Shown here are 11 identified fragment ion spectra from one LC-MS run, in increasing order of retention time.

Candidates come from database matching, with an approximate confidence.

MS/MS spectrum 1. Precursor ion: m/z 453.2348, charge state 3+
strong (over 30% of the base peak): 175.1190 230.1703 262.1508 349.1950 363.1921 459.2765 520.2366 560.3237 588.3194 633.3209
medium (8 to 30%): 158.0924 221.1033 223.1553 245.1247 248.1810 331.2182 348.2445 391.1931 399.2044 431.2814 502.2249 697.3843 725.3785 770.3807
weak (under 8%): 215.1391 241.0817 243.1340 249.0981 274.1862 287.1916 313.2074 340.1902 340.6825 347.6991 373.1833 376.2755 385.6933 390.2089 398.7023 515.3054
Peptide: [TMT6plex]-TQEHIEESR [0.99]
Theoretical neutral mass: 1356.6836 Da | Precursor mass error: -0.8 ppm | Protein: Prolyl endopeptidase FAP (FAP, Q12884) | Protein positions: 335-343
Interpreted peaks:
- y1-NH3, 158.0924
- y1, 175.1190
- IE-CO internal, 215.1391
- tag ion, 230.1703
- IE internal, 243.1340
- y2-NH3, 245.1247
- y2, 262.1508
- b1, 331.2182
- b4++, 363.1921
- y3-H2O, 373.1833
- y6++, 385.6933
- y3, 391.1931
- a2, 431.2814
- b2, 459.2765
- y4-H2O, 502.2249
- y4, 520.2366
- a3, 560.3237
- b3, 588.3194
- y5, 633.3209
- a4, 697.3843
- b4, 725.3785
- y6, 770.3807

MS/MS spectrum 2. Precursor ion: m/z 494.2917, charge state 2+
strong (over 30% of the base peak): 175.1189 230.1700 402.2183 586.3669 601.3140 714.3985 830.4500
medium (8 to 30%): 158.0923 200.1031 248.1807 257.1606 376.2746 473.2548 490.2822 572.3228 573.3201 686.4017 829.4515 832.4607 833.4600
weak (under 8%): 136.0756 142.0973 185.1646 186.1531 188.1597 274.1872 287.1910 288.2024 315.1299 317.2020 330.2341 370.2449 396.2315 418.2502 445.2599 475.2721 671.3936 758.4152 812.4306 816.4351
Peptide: [TMT6plex]-GDAQIVR [0.99]
Theoretical neutral mass: 986.5712 Da | Precursor mass error: -2.4 ppm | Protein: Ankyrin repeat and SAM domain-containing protein 1A (ANKS1A, Q92625) | Protein positions: 124-130
Interpreted peaks:
- y1-NH3, 158.0923
- y1, 175.1189
- AQ internal, 200.1031
- tag ion, 230.1700
- y2-NH3, 257.1606
- y2, 274.1872
- b1, 287.1910
- DAQ internal, 315.1299
- y3-NH3, 370.2449
- b2, 402.2183
- a3, 445.2599
- b3, 473.2548
- a4, 573.3201
- y5, 586.3669
- b4, 601.3140
- a5, 686.4017
- b5, 714.3985

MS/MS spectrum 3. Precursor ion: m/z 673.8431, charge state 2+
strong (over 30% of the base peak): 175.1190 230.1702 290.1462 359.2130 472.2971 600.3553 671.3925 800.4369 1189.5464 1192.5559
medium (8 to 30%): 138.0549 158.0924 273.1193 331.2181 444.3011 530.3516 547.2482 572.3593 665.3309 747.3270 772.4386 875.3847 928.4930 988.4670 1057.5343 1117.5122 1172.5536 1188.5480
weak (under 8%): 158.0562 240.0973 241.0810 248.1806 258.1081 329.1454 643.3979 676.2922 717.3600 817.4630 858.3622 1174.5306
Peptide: [TMT6plex]-ELQAEQEDR [0.99]
Theoretical neutral mass: 1345.6677 Da | Precursor mass error: +3.0 ppm | Protein: Vigilin (HDLBP, Q00341) | Protein positions: 1040-1048
Interpreted peaks:
- y1-NH3, 158.0924
- y1, 175.1190
- tag ion, 230.1702
- EQ-H2O internal, 240.0973
- EQ internal, 258.1081
- y2-NH3, 273.1193
- y2, 290.1462
- QAE internal, 329.1454
- a1, 331.2181
- b1, 359.2130
- a2, 444.3011
- b2, 472.2971
- y4, 547.2482
- a3, 572.3593
- b3, 600.3553
- a4, 643.3979
- precursor-NH3++, 665.3309
- b4, 671.3925
- y5, 676.2922
- y6, 747.3270
- a5, 772.4386
- b5, 800.4369
- y7-NH3, 858.3622
- y7, 875.3847
- b6, 928.4930
- y8, 988.4670
- b7, 1057.5343
- b8, 1172.5536

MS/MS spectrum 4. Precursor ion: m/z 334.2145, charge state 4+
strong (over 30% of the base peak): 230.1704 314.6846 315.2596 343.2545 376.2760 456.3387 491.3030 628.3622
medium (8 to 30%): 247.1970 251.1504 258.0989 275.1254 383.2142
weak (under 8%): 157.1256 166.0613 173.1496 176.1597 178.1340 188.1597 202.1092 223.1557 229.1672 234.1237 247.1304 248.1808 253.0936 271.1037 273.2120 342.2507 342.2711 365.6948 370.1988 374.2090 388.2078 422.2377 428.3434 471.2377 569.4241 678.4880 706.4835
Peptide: [TMT6plex]-LLLHHDK[TMT6plex] [0.99]
Theoretical neutral mass: 1332.8284 Da | Precursor mass error: +0.4 ppm | Protein: Ras GTPase-activating protein 2 (RASA2, Q15283) | Protein positions: 367-373
Interpreted peaks:
- LH-CO internal, 223.1557
- tag ion, 230.1704
- HH-CO internal, 247.1304
- LH internal, 251.1504
- HD internal, 253.0936
- HH internal, 275.1254
- y3++, 314.6846
- a1, 315.2596
- b1, 343.2545
- y4-H2O++, 374.2090
- y1, 376.2760
- y4++, 383.2142
- LHH internal, 388.2078
- a2, 428.3434
- b2, 456.3387
- y2, 491.3030
- b3, 569.4241
- y3, 628.3622
- a4, 678.4880
- b4, 706.4835

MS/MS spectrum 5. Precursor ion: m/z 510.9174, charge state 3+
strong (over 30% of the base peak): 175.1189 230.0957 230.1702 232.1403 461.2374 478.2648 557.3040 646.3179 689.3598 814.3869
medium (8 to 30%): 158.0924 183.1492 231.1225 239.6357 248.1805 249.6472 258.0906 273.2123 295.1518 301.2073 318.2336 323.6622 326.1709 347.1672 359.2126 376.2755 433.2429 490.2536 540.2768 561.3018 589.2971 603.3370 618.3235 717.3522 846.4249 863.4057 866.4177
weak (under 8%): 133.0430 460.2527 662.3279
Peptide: [TMT6plex]-AC[Carbamidomethyl]QGAPC[Carbamidomethyl]PIDGR [0.99]
Theoretical neutral mass: 1529.7282 Da | Precursor mass error: +1.4 ppm | Protein: Thrombospondin-2 (THBS2, P35442) | Protein positions: 485-496
Interpreted peaks:
- immonium C(cam), 133.0430
- y1-NH3, 158.0924
- y1, 175.1189
- PC[Carbamidomethyl]-CO internal, 230.0957
- tag ion, 230.1702
- y2, 232.1403
- PC[Carbamidomethyl] internal, 258.0906
- a1, 273.2123
- b1, 301.2073
- PID internal, 326.1709
- y3, 347.1672
- a2, 433.2429
- y4, 460.2527
- b2, 461.2374
- y5-NH3, 540.2768
- y5, 557.3040
- a3, 561.3018
- b3, 589.2971
- a4, 618.3235
- b4, 646.3179
- a5, 689.3598
- b5, 717.3522
- y7, 814.3869

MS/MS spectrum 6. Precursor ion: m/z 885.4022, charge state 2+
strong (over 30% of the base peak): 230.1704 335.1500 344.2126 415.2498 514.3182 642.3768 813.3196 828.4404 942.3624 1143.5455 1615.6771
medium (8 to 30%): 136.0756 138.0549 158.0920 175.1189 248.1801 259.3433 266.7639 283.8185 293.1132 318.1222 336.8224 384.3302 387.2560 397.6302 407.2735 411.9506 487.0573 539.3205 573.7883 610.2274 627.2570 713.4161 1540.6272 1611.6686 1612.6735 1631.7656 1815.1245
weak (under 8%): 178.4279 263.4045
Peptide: [TMT6plex]-NAVQADEGEYEC[Carbamidomethyl]R [0.99]
Theoretical neutral mass: 1768.7889 Da | Precursor mass error: +0.5 ppm | Protein: Nectin-4 (NECTIN4, Q96NY8) | Protein positions: 116-128
Interpreted peaks:
- immonium Y, 136.0756
- y1-NH3, 158.0920
- y1, 175.1189
- tag ion, 230.1704
- EY internal, 293.1132
- y2-NH3, 318.1222
- y2, 335.1500
- b1, 344.2126
- a2, 387.2560
- b2, 415.2498
- b3, 514.3182
- y4-NH3, 610.2274
- y4, 627.2570
- b4, 642.3768
- b5, 713.4161
- y6, 813.3196
- b6, 828.4404
- y7, 942.3624
- b9, 1143.5455

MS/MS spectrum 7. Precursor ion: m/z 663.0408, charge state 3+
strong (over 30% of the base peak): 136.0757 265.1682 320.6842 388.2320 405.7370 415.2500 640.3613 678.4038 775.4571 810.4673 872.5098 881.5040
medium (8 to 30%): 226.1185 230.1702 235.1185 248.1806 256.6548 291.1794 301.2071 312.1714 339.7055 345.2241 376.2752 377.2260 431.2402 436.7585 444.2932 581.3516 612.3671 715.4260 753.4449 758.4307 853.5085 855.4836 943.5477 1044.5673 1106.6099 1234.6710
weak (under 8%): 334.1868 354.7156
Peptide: [TMT6plex]-ANPQLGAYAPPPHVIGR [0.99]
Theoretical neutral mass: 1986.1002 Da | Precursor mass error: +0.2 ppm | Protein: Apolipoprotein L2 (APOL2, Q9BQE5) | Protein positions: 232-248
Interpreted peaks:
- immonium Y, 136.0757
- PQ internal, 226.1185
- tag ion, 230.1702
- PH internal, 235.1185
- y5++, 291.1794
- b1, 301.2071
- PHV internal, 334.1868
- y6++, 339.7055
- y3, 345.2241
- y7++, 388.2320
- b2, 415.2500
- PPHV internal, 431.2402
- y8++, 436.7585
- y4, 444.2932
- y5, 581.3516
- a4, 612.3671
- b4, 640.3613
- y6, 678.4038
- b5, 753.4449
- y7-NH3, 758.4307
- y7, 775.4571
- b6, 810.4673
- a7, 853.5085
- y8-NH3, 855.4836
- y8, 872.5098
- b7, 881.5040
- y9, 943.5477
- b8, 1044.5673
- y10, 1106.6099
- y12, 1234.6710

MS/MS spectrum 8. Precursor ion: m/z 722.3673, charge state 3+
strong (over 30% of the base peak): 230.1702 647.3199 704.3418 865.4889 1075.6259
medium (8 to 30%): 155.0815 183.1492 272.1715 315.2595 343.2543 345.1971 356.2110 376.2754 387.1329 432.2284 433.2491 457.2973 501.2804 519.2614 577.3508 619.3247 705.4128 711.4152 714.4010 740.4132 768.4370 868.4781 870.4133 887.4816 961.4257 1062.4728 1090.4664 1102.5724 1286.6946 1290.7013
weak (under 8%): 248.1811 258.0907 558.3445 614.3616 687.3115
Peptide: [TMT6plex]-DSSQGPC[Carbamidomethyl]EPLPGPLTQPR [0.99]
Theoretical neutral mass: 2164.0786 Da | Precursor mass error: +0.7 ppm | Protein: Protein transport protein Sec16A (SEC16A, O15027) | Protein positions: 101-118
Interpreted peaks:
- GP internal, 155.0815
- tag ion, 230.1702
- PC[Carbamidomethyl] internal, 258.0907
- y2, 272.1715
- b1, 345.1971
- y6++, 356.2110
- PC[Carbamidomethyl]E internal, 387.1329
- b2, 432.2284
- y8++, 433.2491
- y4, 501.2804
- b3, 519.2614
- y5, 614.3616
- a4, 619.3247
- b4, 647.3199
- b5-NH3, 687.3115
- b5, 704.3418
- y6, 711.4152
- y7, 768.4370
- y8, 865.4889
- b7, 961.4257
- a8, 1062.4728
- y10, 1075.6259
- b8, 1090.4664

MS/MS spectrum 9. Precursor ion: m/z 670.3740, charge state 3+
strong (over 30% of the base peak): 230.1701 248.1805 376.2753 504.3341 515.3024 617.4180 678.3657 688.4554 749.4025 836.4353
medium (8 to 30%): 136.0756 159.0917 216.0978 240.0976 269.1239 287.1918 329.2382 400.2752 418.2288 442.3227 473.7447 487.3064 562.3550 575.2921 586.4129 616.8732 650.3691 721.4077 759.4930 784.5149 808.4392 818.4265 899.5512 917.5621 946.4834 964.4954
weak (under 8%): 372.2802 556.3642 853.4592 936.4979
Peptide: [TMT6plex]-GLDYASQQGTAALQK[TMT6plex] [0.99]
Theoretical neutral mass: 2008.0995 Da | Precursor mass error: +0.3 ppm | Protein: Bactericidal permeability-increasing protein (BPI, P17213) | Protein positions: 44-58
Interpreted peaks:
- immonium Y, 136.0756
- SQ internal, 216.0978
- tag ion, 230.1701
- b1, 287.1918
- a2, 372.2802
- y1, 376.2753
- b2, 400.2752
- a3, 487.3064
- y2, 504.3341
- b3, 515.3024
- y3, 617.4180
- a4, 650.3691
- b4, 678.3657
- y4, 688.4554
- a5, 721.4077
- b5, 749.4025
- y5, 759.4930
- a6, 808.4392
- b6-H2O, 818.4265
- b6, 836.4353
- y14-NH3++, 853.4592
- y7-H2O, 899.5512
- y7, 917.5621
- a7, 936.4979
- b7-H2O, 946.4834
- b7, 964.4954

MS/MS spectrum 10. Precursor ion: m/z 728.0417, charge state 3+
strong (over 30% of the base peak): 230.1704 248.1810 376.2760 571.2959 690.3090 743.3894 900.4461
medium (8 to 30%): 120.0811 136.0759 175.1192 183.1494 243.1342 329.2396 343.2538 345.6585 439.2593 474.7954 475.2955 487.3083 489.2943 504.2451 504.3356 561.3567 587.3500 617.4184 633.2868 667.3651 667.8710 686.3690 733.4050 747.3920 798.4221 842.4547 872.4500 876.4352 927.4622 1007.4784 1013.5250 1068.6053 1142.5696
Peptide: [TMT6plex]-C[Carbamidomethyl]NEGPILELENLPQNGR [0.99]
Theoretical neutral mass: 2181.1051 Da | Precursor mass error: -0.8 ppm | Protein: Urokinase plasminogen activator surface receptor (PLAUR, Q03405) | Protein positions: 198-214
Interpreted peaks:
- y1, 175.1192
- tag ion, 230.1704
- b2, 504.2451
- y5, 571.2959
- b3, 633.2868
- b4, 690.3090
- y7, 798.4221
- a6, 872.4500
- b6, 900.4461
- y8, 927.4622
- b7, 1013.5250
- b8, 1142.5696

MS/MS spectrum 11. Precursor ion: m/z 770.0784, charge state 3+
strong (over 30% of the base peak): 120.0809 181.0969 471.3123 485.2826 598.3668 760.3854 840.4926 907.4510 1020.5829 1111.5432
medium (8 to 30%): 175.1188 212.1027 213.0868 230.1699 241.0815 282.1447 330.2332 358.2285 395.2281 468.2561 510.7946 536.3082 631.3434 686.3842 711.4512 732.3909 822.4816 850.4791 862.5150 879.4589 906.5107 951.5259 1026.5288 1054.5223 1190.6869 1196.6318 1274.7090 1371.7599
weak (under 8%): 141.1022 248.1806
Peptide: [TMT6plex]-QLC[Carbamidomethyl]EFFGIPM[Oxidation]EILPNVR [0.90]
Theoretical neutral mass: 2307.1958 Da | Precursor mass error: +7.6 ppm | Protein: Glycerol kinase (GK, P32189) | Protein positions: 218-234
Interpreted peaks:
- immonium F, 120.0809
- y1, 175.1188
- PN internal, 212.1027
- tag ion, 230.1699
- a1, 330.2332
- b1, 358.2285
- y4-NH3, 468.2561
- b2, 471.3123
- y4, 485.2826
- y5, 598.3668
- b3, 631.3434
- y6, 711.4512
- a4, 732.3909
- b4, 760.3854
- y7-H2O, 822.4816
- y7, 840.4926
- a5, 879.4589
- b5, 907.4510
- y9-CH4SO, 1020.5829
- a6, 1026.5288
- b6, 1054.5223
- b7, 1111.5432
- y11-CH4SO, 1190.6869

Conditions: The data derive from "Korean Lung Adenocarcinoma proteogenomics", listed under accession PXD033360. Biological source: Homo sapiens. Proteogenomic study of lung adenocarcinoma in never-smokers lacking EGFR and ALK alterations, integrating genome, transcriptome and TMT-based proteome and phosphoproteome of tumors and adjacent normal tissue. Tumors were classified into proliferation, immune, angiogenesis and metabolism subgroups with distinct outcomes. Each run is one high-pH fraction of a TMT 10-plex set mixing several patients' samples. Conditions of this sample: material: lung tissue; clinical group: never-smoker lung adenocarcinoma without EGFR or ALK alteration; extract: tryptic peptides, high-pH reversed-phase fraction, global proteome; fraction: 22. Cleavage enzyme: trypsin. Fragmentation: HCD; instrument: Q Exactive.